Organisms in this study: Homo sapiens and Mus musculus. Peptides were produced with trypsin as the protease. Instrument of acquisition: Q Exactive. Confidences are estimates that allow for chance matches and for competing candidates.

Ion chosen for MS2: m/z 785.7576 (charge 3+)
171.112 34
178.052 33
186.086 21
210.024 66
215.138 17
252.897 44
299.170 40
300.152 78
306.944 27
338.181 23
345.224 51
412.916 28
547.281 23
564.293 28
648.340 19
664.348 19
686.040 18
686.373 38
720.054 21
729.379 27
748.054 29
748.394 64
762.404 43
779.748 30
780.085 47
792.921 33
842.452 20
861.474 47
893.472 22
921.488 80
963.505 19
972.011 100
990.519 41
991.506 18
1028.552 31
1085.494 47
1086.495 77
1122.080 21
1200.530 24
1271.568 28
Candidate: LGELTGTVKESLHEVSKSDLGR
Estimated confidence: high
PTMs: none
Calculated monoisotopic mass: 2354.2442 Da
Matched intensity: 62%
From protein: Mitochondrial import inner membrane translocase subunit TIM44 (TIMM44, O43615)
Taxon: Homo sapiens
Neutral mass: 2354.251 Da
Order not shown by the fragments: G6-T7, K9-E10, S11-L12, S16-K17, S18-D19, L20-R22
Peak assignments: 171.112 -> b2; 215.138 -> int(LT); 300.152 -> b3; 338.181 -> int(SLH); 345.224 -> y3; 547.281 -> y5; 564.293 -> y10 2+; 664.348 -> y12 2+; 686.040 -> y19 3+; 686.373 -> y19 3+ iso1; 748.054 -> y21 3+; 748.394 -> y21 3+ iso1; 762.404 -> y7; 779.748 -> prec-H2O 3+; 780.085 -> prec-NH3 3+; 792.921 -> y14 2+; 842.452 -> y15 2+; 861.474 -> y8; 921.488 -> y17 2+; 963.505 -> y18-NH3 2+; 972.011 -> y18 2+; 990.519 -> y9; 1028.552 -> b10